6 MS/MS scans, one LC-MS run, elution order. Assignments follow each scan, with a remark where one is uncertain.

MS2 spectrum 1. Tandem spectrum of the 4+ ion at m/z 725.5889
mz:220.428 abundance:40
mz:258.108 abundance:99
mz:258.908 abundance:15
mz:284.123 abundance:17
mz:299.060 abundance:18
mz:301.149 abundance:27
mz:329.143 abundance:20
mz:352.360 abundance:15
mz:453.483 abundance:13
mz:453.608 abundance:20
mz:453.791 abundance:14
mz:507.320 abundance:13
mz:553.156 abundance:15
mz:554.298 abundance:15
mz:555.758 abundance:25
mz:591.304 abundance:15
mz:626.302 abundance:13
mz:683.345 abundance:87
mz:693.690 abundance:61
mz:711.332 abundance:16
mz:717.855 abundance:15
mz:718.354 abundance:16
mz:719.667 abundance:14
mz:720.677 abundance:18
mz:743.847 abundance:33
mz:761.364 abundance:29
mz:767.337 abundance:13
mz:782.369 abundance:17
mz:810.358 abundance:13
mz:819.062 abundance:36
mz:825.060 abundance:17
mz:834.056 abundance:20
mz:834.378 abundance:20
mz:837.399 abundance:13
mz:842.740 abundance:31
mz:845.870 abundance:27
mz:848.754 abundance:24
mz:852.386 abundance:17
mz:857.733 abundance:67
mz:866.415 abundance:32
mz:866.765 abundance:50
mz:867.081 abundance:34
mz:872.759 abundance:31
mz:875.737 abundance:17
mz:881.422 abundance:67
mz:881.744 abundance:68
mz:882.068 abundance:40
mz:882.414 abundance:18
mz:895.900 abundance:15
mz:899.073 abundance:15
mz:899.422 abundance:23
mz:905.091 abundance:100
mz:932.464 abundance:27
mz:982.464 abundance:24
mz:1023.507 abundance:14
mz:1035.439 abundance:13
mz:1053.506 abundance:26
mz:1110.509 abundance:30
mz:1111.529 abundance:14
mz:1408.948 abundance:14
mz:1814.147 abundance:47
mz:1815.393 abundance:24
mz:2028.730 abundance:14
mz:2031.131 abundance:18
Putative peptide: GEAAAERPGEAAVASS[Phospho]PSKANGQENGHVK, favoured; alternatively GEAAAERPGEAAVASSPS[Phospho]KANGQENGHVK, outside chance
The doubt is over which residue is modified.
Protein's organism: Homo sapiens
Fragment ions under the best match: {"554.298": "y5+", "683.345": "y6+ +E", "982.464": "y9+ +NGQ", "1053.506": "y10+ +A", "591.304": "y11++ +K", "810.358": "y15++", "845.870": "y16++ +A", "834.056": "y24+++", "857.733": "y25+++ +A", "881.422": "y26+++ +A", "905.091": "y27+++ +A", "711.332": "y28++++ +E", "258.108": "b3+ +GEA", "329.143": "b4+ +A", "782.369": "b8+", "1110.509": "b12+", "555.758": "b12++", "626.302": "y12-NH3++", "717.855": "y14-H3PO4++", "761.364": "y15-H3PO4++", "301.149": "a4+", "284.123": "int(PGE)", "718.354": "y14-H3PO4++ iso1"}

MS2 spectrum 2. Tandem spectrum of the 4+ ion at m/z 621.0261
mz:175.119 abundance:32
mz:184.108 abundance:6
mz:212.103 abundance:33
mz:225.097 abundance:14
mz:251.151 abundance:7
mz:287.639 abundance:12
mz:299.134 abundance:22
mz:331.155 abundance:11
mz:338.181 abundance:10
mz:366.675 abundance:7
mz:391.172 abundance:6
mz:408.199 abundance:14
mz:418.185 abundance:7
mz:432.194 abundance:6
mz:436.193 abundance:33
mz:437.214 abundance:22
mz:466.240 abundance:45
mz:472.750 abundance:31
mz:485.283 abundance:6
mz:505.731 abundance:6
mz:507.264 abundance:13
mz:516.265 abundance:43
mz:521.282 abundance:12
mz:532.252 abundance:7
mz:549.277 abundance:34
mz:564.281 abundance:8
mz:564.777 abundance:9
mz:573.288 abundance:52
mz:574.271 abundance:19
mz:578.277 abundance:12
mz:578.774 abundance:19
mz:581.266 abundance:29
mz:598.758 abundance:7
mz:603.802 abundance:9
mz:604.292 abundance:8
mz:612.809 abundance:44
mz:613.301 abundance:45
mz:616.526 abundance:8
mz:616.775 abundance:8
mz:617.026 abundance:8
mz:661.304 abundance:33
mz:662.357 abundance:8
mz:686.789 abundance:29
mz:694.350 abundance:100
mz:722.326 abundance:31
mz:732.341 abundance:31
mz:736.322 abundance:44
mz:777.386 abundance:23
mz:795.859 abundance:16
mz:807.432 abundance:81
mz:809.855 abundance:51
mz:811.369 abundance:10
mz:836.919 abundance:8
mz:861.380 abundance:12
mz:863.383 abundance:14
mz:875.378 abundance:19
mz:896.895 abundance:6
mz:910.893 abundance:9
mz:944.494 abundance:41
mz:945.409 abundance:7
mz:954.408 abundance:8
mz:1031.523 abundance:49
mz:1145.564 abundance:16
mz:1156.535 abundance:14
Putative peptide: LRRE[Dehydrated]CP[Oxidation]SDECGAGVFMASHFDR, uncertain
Fragment ions: {"175.119": "y1+ +R", "437.214": "y3+ +FD", "574.271": "y4+ +H", "287.639": "y4++", "661.304": "y5+ +S", "331.155": "y5++", "732.341": "y6+ +A", "366.675": "y6++", "863.383": "y7+ +M", "432.194": "y7++", "505.731": "y8++ +F", "686.789": "b13++", "736.322": "b14++ +V", "809.855": "b15++ +F", "875.378": "b16++ +M", "910.893": "b17++ +A", "954.408": "b18++ +S", "945.409": "b18-H2O++", "616.526": "p-H2O++++", "616.775": "p-NH3++++", "617.026": "p-NH3++++ iso1"}

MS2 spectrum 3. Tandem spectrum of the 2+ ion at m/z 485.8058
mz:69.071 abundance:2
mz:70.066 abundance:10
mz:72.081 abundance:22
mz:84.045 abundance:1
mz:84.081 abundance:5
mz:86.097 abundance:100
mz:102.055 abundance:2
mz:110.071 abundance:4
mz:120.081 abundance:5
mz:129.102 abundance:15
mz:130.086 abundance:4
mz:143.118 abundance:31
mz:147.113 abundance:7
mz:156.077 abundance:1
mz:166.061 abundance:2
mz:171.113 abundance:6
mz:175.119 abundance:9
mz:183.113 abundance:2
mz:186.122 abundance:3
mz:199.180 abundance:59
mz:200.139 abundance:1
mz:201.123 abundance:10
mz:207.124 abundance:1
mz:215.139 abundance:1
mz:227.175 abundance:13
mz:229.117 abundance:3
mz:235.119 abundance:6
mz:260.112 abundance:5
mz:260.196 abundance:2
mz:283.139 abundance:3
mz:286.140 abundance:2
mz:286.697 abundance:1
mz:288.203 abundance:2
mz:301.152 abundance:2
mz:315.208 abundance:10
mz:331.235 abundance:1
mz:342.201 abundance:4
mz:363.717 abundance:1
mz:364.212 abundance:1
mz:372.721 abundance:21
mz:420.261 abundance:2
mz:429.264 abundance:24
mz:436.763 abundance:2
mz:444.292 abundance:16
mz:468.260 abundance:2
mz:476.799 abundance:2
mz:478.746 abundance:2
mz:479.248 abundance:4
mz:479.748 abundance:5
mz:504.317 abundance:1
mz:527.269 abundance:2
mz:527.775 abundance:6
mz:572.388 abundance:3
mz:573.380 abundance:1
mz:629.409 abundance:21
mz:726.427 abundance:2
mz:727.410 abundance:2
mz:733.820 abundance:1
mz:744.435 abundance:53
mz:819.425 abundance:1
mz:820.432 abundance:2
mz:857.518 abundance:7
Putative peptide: IIDGKGVLR, secure
Theoretical neutral mass: 969.5971 Da | Matched intensity: 74% | Protein's organism: Homo sapiens
Fragment ions: {"175.119": "y1+ +R", "288.203": "y2+ +L", "444.292": "y4+ +GV", "572.388": "y5+ +K", "286.697": "y5++", "629.409": "y6+ +G", "315.208": "y6++", "744.435": "y7+ +D", "372.721": "y7++", "857.518": "y8+ +I", "429.264": "y8++", "227.175": "b2+ +II", "342.201": "b3+ +D", "726.427": "y7-H2O+", "727.410": "y7-NH3+", "363.717": "y7-H2O++", "364.212": "y7-NH3++", "420.261": "y8-H2O++", "199.180": "a2+", "476.799": "p-H2O++", "186.122": "int(GK)", "201.123": "int(ID-CO)", "229.117": "int(ID)", "286.140": "int(IDG)", "301.152": "int(DGK)", "72.081": "immonium V", "84.081": "immonium K-NH3", "86.097": "immonium L/I"}

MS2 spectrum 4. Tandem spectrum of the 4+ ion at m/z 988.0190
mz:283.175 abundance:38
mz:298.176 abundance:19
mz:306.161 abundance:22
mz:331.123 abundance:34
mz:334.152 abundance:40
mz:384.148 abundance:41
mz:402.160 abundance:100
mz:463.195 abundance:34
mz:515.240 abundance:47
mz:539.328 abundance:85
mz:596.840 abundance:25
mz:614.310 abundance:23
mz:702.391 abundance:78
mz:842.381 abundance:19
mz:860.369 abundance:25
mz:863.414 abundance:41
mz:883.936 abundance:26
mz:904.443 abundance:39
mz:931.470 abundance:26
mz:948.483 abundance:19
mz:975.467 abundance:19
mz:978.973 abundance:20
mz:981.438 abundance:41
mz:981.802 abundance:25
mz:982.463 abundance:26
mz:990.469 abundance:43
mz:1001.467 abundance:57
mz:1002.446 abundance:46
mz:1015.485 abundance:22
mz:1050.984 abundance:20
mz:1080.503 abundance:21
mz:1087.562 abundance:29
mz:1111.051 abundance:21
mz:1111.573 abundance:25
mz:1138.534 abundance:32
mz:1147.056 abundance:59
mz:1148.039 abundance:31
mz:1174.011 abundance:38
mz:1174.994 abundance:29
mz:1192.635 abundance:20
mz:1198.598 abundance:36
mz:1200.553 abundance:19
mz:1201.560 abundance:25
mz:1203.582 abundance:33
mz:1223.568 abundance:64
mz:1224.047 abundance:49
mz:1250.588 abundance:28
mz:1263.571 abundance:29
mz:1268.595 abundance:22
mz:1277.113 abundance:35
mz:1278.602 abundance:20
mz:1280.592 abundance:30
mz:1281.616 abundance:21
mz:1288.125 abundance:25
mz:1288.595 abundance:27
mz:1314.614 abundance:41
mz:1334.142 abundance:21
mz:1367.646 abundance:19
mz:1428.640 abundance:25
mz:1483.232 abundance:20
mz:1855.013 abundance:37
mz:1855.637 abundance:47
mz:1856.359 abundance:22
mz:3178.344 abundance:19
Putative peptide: GGGALSAVAATKSPIIFIGTGEHIDDFEPFKTQPFISK isolated at M+2, uncertain
Fragment ions: {"596.840": "y10++", "1147.056": "y20++", "1203.582": "y21++ +I", "1277.113": "y22++ +F", "702.391": "y6-NH3+", "1138.534": "y20-NH3++"}

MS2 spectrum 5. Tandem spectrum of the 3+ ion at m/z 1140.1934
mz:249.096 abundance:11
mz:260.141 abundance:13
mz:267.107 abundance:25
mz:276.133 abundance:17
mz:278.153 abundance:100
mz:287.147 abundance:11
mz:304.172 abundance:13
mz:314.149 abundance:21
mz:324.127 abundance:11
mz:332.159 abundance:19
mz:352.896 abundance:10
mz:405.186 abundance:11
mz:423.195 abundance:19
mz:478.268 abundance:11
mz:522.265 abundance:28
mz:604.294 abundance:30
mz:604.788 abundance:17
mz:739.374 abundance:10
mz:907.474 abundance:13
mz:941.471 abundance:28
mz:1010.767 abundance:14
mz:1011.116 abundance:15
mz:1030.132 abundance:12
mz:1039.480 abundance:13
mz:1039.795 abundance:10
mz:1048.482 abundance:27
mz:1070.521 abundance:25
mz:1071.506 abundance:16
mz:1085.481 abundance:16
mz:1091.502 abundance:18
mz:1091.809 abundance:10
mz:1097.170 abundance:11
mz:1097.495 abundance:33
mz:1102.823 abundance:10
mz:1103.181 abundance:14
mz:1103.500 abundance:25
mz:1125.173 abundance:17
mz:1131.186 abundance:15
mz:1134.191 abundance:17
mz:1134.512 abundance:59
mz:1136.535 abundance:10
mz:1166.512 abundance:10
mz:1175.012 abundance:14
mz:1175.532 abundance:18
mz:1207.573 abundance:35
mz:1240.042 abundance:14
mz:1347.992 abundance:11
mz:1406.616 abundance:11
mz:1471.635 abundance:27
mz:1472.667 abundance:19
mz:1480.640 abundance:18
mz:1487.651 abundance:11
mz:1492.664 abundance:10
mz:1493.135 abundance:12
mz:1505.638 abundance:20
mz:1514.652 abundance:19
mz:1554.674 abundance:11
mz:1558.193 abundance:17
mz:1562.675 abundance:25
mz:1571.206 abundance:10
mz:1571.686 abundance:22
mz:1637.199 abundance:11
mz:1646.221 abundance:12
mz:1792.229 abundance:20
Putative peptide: FRCPE[Dehydrated]ALFQPSFLGM[Oxidation]ESCGIHETTFNSIMK, outside chance; alternatively FRCPEALFQPSFLGM[Oxidation]E[Dehydrated]SCGIHETTFNSIMK, outside chance; alternatively FRCPEALFQPS[Dehydrated]FLGM[Oxidation]ESCGIHETTFNSIMK, outside chance; alternatively FRCPEALFQPSFLGM[Oxidation]ES[Dehydrated]CGIHETTFNSIMK, outside chance
The doubt is over which residue is modified.
Fragment ions under the best match: {"278.153": "y2+ +MK", "478.268": "y4+ +SI", "739.374": "y6+ +FN", "941.471": "y8+ +TT", "1070.521": "y9+ +E", "1207.573": "y10+ +H", "604.294": "y10++", "1558.193": "y28++", "304.172": "b2+ +FR", "1175.012": "b21++", "1514.652": "b27++", "1571.206": "b28++ +I", "260.141": "y2-H2O+", "287.147": "b2-NH3+", "1097.495": "b20-H2O++", "1166.512": "b21-NH3++", "1505.638": "b27-H2O++", "1562.675": "b28-NH3++", "1134.191": "p-H2O+++", "1134.512": "p-NH3+++", "314.149": "int(PSF-H2O)", "332.159": "int(PSF)"}

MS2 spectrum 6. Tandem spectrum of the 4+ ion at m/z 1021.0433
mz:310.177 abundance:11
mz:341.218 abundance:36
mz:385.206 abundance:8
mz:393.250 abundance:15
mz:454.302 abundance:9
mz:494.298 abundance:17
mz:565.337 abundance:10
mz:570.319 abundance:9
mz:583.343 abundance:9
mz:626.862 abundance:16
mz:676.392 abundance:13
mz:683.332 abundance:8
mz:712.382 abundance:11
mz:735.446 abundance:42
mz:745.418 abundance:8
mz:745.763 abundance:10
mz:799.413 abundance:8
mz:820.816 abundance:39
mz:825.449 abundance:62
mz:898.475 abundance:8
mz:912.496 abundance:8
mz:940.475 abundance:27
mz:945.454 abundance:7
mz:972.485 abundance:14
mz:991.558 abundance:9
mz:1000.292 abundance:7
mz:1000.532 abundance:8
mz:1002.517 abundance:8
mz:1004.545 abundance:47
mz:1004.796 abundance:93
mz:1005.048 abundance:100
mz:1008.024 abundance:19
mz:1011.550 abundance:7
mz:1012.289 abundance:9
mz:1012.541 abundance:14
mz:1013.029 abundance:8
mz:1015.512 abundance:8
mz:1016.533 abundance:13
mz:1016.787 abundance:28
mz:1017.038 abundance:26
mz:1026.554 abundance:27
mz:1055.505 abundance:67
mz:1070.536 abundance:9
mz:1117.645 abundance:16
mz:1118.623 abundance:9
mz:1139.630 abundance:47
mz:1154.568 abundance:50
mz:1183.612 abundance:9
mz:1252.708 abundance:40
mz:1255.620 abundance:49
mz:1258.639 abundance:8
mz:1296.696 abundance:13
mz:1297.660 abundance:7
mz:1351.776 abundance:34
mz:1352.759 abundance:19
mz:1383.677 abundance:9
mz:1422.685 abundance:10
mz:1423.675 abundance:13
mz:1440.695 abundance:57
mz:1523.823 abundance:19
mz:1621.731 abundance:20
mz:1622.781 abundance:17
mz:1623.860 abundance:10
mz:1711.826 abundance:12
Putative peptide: not identified

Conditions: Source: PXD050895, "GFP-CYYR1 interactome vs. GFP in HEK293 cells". Species: Homo sapiens. Sample conditions: strain: HEK293; material: cell lysate; extract: GFP-Trap affinity pull-down. Protein digestion was performed with trypsin. How were the spectra acquired? On Q Exactive HF-X, using HCD.